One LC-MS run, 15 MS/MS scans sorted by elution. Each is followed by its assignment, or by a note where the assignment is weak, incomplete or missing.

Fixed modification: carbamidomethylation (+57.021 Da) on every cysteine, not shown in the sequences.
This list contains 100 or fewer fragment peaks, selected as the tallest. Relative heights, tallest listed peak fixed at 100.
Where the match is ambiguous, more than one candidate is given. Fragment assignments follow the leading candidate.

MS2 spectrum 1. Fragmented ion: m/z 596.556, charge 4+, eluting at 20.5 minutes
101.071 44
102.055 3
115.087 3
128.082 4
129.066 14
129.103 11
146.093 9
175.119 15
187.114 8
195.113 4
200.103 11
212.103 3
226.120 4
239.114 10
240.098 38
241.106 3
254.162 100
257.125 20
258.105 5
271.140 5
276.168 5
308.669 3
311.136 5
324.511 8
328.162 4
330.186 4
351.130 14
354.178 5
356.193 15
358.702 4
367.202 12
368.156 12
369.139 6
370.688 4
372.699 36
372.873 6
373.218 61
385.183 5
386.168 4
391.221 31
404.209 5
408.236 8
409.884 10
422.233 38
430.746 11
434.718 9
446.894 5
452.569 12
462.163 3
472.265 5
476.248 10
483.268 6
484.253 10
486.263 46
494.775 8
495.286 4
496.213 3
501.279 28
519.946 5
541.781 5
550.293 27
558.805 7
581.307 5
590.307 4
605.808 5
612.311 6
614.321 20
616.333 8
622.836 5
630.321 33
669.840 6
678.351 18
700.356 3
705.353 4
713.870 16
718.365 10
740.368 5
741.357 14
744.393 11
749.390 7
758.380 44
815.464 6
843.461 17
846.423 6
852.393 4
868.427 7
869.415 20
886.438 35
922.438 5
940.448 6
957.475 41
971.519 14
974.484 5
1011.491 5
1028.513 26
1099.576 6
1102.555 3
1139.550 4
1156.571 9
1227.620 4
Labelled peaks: none
First choice: none found

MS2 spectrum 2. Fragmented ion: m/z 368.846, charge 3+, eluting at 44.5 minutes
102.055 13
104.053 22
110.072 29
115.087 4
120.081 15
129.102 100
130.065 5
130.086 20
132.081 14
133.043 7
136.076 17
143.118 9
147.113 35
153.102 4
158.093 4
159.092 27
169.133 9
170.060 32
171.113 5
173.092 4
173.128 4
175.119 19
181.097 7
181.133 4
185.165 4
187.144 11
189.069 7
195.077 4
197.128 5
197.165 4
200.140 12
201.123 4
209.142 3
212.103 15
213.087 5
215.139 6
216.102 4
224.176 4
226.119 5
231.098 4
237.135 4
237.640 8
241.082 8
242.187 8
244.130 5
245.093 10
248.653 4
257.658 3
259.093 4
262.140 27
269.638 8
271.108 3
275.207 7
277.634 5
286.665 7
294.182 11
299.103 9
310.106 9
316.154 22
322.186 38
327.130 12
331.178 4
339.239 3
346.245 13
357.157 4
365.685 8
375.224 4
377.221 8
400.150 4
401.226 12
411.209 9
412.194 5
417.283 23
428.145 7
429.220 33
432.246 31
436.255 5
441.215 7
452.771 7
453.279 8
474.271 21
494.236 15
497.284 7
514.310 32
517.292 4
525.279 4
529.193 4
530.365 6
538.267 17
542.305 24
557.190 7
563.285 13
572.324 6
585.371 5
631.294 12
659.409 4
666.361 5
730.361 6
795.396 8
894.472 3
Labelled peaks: 110.072 (immonium H), 120.081 (immonium F), 133.043 (a1), 158.093 (y1-NH3), 175.119 (y1), 316.154 (y5++), 322.186 (y2), 357.157 (b3-H2O), 365.685 (y6++), 494.236 (y4), 631.294 (y5), 730.361 (y6)
First choice: CTIVHGDFR
Probability correct: 80%
Other candidates: another sequence or form (20%)
Probably mixed in: QRGSIMGLDK, charge 3, m/z 368.87; its peaks: 147.113 (y1), 262.140 (y2), 375.224 (y3), 429.220 (b4), 432.246 (y4), 542.305 (b5), 563.285 (y5)

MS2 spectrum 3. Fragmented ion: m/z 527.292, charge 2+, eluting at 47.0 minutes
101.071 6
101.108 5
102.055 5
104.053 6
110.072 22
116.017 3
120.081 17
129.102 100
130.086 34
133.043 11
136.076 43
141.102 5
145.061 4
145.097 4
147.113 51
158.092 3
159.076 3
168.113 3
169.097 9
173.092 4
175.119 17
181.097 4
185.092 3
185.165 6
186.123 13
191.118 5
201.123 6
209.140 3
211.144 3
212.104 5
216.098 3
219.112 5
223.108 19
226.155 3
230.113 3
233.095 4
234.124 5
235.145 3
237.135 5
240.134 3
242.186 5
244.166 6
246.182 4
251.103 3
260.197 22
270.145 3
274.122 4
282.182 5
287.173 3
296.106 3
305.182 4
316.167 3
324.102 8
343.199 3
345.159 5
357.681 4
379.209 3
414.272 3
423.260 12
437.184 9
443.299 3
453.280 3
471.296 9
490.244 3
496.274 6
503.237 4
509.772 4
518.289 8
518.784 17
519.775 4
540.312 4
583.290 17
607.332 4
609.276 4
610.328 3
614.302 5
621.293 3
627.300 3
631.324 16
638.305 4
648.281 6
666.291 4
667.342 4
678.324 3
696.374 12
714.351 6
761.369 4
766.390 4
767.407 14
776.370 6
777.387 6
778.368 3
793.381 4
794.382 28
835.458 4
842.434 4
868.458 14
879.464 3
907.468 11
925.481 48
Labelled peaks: 101.108 (a1), 104.053 (immonium M), 120.081 (immonium F), 129.102 (y1-H2O), 130.086 (y1-NH3), 147.113 (y1), 168.113 (b2-H2O), 169.097 (b2-NH3), 186.123 (b2), 230.113 (internal GTA), 270.145 (b3-NH3), 287.173 (b3), 518.289 (precursor-H2O++), 518.784 (precursor-NH3++), 696.374 (y5), 767.407 (y6), 868.458 (y7), 907.468 (b8), 925.481 (y8)
First choice: KGTAM(+15.99)VFRK
Probability correct: 25%
Other candidates: another sequence or form (75%)

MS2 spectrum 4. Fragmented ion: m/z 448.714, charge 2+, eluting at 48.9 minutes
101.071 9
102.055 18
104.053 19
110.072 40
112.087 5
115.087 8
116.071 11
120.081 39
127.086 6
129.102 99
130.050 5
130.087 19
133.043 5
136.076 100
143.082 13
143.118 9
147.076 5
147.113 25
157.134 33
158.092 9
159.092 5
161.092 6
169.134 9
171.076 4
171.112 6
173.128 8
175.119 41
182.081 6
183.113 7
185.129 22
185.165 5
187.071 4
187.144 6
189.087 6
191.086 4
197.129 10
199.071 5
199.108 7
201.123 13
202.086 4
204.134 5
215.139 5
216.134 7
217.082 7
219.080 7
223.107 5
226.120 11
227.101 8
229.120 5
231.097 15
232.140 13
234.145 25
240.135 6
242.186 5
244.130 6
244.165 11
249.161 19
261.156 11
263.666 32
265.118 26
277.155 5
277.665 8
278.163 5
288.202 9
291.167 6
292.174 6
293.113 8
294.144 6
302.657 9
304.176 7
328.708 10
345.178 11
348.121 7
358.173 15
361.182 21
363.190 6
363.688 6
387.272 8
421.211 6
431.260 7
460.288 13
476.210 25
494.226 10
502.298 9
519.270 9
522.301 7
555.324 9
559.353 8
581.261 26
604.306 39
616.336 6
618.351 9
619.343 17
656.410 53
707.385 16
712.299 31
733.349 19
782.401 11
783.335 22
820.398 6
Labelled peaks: 102.055 (immonium E), 104.053 (immonium M), 129.102 (y1-H2O), 130.087 (y1-NH3), 147.113 (y1), 157.134 (a2), 185.129 (b2), 216.134 (y2-H2O), 234.145 (y2), 345.178 (y3-H2O), 348.121 (internal SME), 363.190 (y3), 494.226 (y4), 581.261 (y5), 712.299 (y6), 783.335 (y7)
First choice: LAMSMESK
Probability correct: 99%
Other candidates: -
Stretches of unproven order: none

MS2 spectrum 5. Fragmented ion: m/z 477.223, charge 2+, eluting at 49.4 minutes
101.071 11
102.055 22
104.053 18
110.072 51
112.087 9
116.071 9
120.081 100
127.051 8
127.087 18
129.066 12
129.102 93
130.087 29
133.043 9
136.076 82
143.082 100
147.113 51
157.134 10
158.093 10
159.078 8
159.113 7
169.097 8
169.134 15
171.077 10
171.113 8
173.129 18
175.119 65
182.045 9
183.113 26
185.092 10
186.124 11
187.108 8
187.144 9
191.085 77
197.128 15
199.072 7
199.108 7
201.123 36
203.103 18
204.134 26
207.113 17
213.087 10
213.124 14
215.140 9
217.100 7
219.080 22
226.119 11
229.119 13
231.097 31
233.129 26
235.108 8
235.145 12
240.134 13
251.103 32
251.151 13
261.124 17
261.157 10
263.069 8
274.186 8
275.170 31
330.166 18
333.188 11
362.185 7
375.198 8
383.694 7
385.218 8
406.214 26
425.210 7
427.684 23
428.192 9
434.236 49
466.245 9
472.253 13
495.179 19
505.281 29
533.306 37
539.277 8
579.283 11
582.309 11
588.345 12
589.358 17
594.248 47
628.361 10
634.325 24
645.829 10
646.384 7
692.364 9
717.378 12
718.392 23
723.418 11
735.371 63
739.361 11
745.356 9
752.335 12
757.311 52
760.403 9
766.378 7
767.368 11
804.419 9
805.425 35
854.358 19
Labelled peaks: 102.055 (immonium E), 104.053 (immonium M), 129.102 (y1-H2O), 130.087 (y1-NH3), 147.113 (y1), 186.124 (y2-H2O), 187.108 (y2-NH3), 191.085 (a2), 204.134 (y2), 219.080 (b2), 275.170 (y3), 406.214 (y4), 505.281 (y5), 634.325 (y6), 735.371 (y7)
First choice: SMTEVMAGK
Probability correct: 98%
Other candidates: -
Stretches of unproven order: S1-M2

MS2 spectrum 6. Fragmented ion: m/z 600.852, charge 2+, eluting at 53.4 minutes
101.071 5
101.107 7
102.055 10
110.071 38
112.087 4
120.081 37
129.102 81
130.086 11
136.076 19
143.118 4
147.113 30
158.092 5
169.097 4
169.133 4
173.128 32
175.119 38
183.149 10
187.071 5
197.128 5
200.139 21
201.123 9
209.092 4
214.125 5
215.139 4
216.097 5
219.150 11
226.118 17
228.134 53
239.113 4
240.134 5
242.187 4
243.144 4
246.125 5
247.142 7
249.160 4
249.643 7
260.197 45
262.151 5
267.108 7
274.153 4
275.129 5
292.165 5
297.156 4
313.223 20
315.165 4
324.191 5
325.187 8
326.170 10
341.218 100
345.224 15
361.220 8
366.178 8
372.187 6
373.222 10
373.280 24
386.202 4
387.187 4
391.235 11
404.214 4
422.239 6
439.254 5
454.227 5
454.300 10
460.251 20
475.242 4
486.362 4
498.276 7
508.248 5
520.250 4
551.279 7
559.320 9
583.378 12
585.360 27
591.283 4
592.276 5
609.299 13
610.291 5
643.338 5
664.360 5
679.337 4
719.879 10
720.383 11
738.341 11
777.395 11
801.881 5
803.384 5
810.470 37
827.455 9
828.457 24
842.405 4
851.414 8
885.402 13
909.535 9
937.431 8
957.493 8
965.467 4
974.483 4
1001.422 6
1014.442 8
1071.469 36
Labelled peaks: 101.071 (immonium Q), 101.107 (a1), 102.055 (immonium E), 129.102 (y1-H2O), 130.086 (y1-NH3), 136.076 (immonium Y), 147.113 (y1), 242.187 (y2-H2O), 260.197 (y2), 274.153 (b2-H2O), 292.165 (b2), 373.222 (b3-H2O), 391.235 (b3), 585.360 (y5), 810.470 (y7), 909.535 (y8)
First choice: KYVPQPVEIK
Probability correct: 60%
Other candidates: another sequence or form (40%)
Probably mixed in: KGEFETGFER, charge 2, m/z 600.29; its peaks: 175.119 (y1), 315.165 (b3), 508.248 (y4), 609.299 (y5), 738.341 (y6), 1071.469 (y9)

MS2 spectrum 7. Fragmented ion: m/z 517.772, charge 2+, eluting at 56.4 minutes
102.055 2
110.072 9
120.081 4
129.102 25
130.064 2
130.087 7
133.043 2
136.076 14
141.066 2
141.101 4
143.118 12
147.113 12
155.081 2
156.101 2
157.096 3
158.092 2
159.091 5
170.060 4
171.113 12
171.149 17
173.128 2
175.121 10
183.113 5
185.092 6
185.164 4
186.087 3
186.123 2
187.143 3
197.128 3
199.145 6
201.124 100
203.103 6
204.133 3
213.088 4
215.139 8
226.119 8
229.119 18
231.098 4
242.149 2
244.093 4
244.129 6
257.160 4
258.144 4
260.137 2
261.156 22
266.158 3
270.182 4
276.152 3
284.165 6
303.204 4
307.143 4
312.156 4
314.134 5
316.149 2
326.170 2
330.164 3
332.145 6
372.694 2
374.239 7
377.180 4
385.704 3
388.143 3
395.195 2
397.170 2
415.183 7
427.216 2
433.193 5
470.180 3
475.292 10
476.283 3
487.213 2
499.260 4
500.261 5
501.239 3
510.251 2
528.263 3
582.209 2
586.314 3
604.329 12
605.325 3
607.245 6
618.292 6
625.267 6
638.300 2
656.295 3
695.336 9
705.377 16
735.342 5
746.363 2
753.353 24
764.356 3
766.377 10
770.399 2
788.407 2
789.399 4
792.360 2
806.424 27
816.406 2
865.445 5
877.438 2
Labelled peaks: 102.055 (immonium E), 129.102 (y1-H2O), 130.087 (y1-NH3), 147.113 (y1), 201.124 (a2), 229.119 (b2), 244.129 (y2-NH3), 261.156 (y2), 312.156 (b3-H2O), 314.134 (internal TTE-H2O), 330.164 (b3), 332.145 (internal TTE), 374.239 (y3), 433.193 (internal TTET), 475.292 (y4), 586.314 (y5-H2O), 604.329 (y5), 705.377 (y6), 788.407 (y7-H2O), 789.399 (y7-NH3), 806.424 (y7)
First choice: DLTTETINK
Probability correct: 98%
Other candidates: -
Stretches of unproven order: D1-L2

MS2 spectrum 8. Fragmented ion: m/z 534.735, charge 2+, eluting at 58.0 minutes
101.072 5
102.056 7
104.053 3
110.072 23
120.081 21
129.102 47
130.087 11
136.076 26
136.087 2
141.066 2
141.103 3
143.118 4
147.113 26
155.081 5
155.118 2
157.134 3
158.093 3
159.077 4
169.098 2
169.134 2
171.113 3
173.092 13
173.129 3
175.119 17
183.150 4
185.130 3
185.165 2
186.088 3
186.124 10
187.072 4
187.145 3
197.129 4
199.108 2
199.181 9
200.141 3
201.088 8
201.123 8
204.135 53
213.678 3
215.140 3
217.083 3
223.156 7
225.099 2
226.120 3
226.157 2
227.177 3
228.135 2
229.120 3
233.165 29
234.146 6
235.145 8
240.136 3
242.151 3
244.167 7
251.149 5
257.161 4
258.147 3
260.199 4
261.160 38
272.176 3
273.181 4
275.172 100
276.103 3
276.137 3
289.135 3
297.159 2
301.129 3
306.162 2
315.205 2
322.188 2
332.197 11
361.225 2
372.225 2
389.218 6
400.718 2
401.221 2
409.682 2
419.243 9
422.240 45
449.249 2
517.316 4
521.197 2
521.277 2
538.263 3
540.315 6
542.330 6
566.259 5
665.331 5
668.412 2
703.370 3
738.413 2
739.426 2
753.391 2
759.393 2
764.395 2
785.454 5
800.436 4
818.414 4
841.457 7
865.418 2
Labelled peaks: none
First choice: unknown

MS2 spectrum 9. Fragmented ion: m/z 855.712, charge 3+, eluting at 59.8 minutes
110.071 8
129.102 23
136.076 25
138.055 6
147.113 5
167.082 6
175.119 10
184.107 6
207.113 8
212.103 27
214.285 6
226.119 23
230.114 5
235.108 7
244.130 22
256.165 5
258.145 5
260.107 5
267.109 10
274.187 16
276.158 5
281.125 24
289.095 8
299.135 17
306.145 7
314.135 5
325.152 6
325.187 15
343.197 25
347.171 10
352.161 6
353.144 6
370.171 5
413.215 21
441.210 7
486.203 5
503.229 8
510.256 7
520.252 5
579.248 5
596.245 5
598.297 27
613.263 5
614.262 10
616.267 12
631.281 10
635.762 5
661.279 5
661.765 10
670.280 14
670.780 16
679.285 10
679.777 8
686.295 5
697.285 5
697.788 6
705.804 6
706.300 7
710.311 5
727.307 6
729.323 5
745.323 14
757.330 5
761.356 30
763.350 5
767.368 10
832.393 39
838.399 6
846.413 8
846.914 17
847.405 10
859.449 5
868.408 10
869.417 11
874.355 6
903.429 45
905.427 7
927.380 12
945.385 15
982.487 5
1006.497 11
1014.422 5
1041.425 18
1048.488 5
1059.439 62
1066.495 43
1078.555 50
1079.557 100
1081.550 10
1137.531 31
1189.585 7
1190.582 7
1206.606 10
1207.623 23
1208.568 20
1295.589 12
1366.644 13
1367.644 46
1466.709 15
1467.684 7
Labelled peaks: none
First choice: no reliable match
Part of the spectrum fits: DKVCQPLTYNSEVR, charge 2, m/z 854.92; its peaks: 175.119 (y1), 244.130 (b2), 274.187 (y2), 343.197 (b3), 503.229 (b4), 767.368 (y6), 1078.555 (y9), 1206.606 (y10), 1366.644 (y11)

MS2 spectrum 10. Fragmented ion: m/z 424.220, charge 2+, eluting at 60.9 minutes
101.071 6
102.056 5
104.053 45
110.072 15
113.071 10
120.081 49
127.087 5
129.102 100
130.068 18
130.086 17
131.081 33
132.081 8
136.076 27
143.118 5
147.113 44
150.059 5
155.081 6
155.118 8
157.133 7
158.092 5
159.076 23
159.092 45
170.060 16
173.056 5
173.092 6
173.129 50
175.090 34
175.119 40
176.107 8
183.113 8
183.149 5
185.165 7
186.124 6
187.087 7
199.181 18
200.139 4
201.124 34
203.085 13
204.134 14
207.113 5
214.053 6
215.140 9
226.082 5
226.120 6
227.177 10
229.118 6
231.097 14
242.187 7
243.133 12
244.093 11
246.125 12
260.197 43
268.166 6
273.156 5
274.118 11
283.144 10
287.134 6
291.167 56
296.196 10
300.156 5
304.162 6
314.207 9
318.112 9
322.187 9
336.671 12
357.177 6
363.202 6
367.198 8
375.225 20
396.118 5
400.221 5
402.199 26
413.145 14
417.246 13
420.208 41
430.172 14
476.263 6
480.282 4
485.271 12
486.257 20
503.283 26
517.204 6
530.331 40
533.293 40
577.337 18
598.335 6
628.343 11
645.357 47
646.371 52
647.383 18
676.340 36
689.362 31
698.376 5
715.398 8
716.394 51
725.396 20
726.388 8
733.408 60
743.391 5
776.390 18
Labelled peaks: 101.071 (immonium Q), 129.102 (y1-H2O), 130.086 (y1-NH3), 131.081 (a2), 147.113 (y1), 159.076 (b2), 159.092 (immonium W), 242.187 (y2-H2O), 260.197 (y2), 336.671 (y5-NH3++), 375.225 (y3), 485.271 (y4-H2O), 486.257 (y4-NH3), 503.283 (y4), 689.362 (y5), 776.390 (y6)
First choice: ASWQDLK
Probability correct: 95%
Other candidates: -
Stretches of unproven order: none

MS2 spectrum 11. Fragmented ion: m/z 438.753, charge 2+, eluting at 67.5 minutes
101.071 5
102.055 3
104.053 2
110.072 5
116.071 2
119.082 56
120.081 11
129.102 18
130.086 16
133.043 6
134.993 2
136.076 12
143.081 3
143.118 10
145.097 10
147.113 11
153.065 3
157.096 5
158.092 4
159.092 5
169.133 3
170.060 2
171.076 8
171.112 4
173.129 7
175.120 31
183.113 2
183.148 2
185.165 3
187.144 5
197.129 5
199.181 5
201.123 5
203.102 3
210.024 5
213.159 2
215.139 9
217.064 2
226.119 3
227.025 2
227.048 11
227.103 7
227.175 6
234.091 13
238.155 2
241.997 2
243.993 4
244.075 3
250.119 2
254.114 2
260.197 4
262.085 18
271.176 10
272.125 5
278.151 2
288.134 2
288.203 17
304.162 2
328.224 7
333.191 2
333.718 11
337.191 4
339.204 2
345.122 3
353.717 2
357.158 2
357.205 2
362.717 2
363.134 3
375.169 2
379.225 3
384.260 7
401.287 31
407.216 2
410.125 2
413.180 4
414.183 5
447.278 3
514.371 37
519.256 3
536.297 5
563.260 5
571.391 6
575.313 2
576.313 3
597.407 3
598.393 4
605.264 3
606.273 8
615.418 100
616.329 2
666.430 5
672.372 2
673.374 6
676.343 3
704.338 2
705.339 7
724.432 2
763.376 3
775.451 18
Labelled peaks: 133.043 (immonium C(cam)), 158.092 (y1-NH3), 175.120 (y1), 234.091 (a2), 244.075 (b2-H2O), 262.085 (b2), 271.176 (y2-NH3), 288.203 (y2), 328.224 (internal LIT), 357.158 (b3-H2O), 375.169 (b3), 379.225 (y6-H2O++), 597.407 (y5-H2O), 598.393 (y5-NH3), 615.418 (y5), 775.451 (y6)
First choice: TCLITLR
Probability correct: 50%
Other candidates: TCLTILR (5%); another sequence or form (45%)
The peaks leave doubt about the order of one residue pair.

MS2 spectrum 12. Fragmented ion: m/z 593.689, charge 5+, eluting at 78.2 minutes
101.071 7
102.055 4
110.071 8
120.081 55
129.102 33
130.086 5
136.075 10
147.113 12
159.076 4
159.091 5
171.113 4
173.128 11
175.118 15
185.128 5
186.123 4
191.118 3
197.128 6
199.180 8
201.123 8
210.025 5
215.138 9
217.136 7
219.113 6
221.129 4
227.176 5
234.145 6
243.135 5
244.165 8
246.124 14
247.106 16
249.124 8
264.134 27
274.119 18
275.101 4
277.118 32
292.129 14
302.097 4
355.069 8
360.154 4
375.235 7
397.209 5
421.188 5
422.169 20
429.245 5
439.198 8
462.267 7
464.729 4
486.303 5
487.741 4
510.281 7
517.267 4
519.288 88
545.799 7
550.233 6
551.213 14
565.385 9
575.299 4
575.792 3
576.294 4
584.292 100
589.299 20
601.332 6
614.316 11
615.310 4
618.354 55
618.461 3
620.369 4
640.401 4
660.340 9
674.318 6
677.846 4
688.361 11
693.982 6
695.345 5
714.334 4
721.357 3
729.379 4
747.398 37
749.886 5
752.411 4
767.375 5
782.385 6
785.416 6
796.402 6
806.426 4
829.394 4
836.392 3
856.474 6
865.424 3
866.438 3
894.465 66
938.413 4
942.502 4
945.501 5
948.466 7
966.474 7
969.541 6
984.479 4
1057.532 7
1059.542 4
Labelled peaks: none
First choice: unknown

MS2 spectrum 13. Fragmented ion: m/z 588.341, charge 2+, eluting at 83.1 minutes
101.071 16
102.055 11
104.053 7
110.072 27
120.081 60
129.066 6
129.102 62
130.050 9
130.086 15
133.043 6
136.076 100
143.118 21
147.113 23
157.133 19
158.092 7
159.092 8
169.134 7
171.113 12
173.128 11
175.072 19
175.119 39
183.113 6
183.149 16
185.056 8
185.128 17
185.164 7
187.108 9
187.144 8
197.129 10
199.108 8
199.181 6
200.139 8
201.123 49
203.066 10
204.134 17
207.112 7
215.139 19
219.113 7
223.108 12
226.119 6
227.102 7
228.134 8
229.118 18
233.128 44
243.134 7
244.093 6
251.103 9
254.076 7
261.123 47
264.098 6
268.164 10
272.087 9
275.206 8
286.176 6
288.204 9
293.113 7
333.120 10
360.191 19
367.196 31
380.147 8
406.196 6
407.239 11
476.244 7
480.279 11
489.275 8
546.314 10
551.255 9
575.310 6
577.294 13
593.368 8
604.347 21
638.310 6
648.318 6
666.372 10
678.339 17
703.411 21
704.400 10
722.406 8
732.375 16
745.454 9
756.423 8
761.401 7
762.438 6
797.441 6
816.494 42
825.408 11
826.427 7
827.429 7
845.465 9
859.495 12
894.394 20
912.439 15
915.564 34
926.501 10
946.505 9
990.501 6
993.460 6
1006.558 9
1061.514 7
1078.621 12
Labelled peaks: 101.071 (immonium Q), 136.076 (immonium Y), 158.092 (y1-NH3), 175.119 (y1), 233.128 (a2), 261.123 (b2), 288.204 (y2), 360.191 (b3), 604.347 (y5), 703.411 (y6), 816.494 (y7), 915.564 (y8), 1078.621 (y9)
First choice: PYVIVSTQIR
Probability correct: 98%
Other candidates: -
Stretches of unproven order: S6-Q8

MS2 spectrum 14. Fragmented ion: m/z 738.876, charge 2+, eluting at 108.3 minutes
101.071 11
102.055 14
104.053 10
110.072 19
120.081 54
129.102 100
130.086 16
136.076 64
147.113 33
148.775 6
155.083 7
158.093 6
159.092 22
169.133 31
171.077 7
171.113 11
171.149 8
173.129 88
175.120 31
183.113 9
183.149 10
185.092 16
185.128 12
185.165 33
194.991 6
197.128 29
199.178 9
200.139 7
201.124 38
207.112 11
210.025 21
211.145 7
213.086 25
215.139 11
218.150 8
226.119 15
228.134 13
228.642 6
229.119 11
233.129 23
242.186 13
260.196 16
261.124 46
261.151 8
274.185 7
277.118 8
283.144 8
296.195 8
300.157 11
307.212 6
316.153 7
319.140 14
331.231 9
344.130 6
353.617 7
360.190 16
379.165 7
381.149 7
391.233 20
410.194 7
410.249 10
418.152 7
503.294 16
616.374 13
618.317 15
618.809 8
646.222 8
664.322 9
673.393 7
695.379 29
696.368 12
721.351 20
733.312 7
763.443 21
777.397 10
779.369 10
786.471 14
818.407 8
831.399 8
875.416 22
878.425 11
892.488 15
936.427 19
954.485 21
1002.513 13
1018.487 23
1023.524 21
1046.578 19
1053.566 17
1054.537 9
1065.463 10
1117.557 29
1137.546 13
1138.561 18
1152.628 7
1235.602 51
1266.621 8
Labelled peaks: none
First choice: unknown

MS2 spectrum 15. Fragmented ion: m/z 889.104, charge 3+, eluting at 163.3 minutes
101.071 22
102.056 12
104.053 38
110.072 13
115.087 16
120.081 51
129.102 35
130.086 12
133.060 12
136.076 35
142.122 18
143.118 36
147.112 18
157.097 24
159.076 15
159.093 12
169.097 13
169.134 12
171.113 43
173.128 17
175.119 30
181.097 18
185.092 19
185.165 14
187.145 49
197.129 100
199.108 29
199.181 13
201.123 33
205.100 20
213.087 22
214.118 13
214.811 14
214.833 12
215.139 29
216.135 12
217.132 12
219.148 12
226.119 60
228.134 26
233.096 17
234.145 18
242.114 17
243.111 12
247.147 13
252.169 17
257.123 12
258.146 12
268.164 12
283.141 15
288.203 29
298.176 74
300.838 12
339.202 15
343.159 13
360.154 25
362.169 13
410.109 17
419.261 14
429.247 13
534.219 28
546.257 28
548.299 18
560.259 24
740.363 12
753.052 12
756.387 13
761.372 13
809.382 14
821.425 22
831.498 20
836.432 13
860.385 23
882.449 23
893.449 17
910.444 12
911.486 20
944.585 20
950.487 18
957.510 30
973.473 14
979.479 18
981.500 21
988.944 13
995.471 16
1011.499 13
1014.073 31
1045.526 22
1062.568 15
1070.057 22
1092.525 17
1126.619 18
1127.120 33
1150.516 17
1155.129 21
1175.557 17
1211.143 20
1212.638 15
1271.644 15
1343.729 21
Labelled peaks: none
First choice: not identified

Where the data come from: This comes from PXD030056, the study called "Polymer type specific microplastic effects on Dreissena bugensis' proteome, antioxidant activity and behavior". Biological source: Dreissena rostriformis bugensis. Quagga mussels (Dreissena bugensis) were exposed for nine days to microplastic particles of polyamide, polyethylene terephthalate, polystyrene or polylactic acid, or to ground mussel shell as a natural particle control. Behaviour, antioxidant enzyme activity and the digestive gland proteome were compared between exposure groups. Sample conditions: material: digestive gland. Proteolysis: trypsin. Instrument for these spectra: Q Exactive HF-X.